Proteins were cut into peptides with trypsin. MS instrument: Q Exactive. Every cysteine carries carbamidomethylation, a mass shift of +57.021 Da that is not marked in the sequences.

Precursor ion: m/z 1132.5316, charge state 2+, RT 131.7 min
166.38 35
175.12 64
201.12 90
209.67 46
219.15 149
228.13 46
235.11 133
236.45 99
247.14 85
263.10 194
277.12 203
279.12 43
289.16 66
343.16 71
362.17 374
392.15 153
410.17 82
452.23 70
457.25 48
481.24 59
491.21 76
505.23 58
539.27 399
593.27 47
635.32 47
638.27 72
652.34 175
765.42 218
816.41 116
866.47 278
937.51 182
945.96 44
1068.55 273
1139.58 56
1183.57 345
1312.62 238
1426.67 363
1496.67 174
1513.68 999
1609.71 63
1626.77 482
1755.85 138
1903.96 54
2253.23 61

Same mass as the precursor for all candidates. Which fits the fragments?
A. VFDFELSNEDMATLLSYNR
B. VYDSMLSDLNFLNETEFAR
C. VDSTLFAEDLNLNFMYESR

A; VFDFELSNEDMATLLSYNR.

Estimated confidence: 99%
Fragment ions:
* 175.12 = y_1
* 201.12 = LS internal
* 219.15 = a_2
* 235.11 = FD-CO internal
* 247.14 = b_2
* 263.10 = FD internal
* 277.12 = FE internal
* 289.16 = y_2
* 362.17 = b_3
* 392.15 = DFE internal
* 410.17 = FDF internal
* 452.23 = y_3
* 505.23 = DFEL internal
* 635.32 = y_5-NH3
* 638.27 = b_5
* 652.34 = y_5
* 765.42 = y_6
* 866.47 = y_7
* 937.51 = y_8
* 1068.55 = y_9
* 1183.57 = y_10
* 1312.62 = y_11
* 1426.67 = y_12
* 1496.67 = y_13-NH3
* 1513.68 = y_13
* 1626.77 = y_14